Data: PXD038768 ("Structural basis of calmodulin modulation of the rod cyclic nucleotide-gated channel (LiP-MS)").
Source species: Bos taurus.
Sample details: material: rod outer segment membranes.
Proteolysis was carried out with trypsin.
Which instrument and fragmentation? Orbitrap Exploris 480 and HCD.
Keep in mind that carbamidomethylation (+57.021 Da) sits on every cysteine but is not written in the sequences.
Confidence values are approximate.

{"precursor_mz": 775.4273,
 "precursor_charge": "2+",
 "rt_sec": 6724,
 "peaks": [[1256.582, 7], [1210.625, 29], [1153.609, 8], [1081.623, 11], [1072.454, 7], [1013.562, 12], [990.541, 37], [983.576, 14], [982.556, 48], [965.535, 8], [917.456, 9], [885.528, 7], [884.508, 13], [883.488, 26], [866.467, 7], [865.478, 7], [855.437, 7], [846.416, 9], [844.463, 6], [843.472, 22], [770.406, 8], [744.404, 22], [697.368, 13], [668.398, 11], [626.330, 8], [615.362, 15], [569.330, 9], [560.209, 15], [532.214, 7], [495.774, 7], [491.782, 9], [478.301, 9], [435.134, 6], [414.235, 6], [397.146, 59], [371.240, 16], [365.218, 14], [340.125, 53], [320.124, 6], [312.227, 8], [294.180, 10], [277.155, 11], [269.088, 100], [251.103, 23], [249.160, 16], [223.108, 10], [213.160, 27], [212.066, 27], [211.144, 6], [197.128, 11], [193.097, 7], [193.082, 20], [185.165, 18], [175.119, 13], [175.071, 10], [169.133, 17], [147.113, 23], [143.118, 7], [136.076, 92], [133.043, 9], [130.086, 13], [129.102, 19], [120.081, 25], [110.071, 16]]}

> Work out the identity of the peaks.
ion	m/z
Imm-Y	136.076
b9	982.556
b2	213.160
b8	883.488
y2	193.082
a2	185.165
b10	1081.623
b6	668.398
y2-H2O	175.071
b5	569.330
b3	312.227
b9-NH3	965.535
b8-NH3	866.467
b8-H2O	865.478
VTNV internal	414.235

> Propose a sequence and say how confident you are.
VLVEQVTNVVLYSS
Certainty: firm

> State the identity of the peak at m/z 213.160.
Ion: b2. m/z: 213.160. Corresponds to the first 2 residues (VL), charge 1+.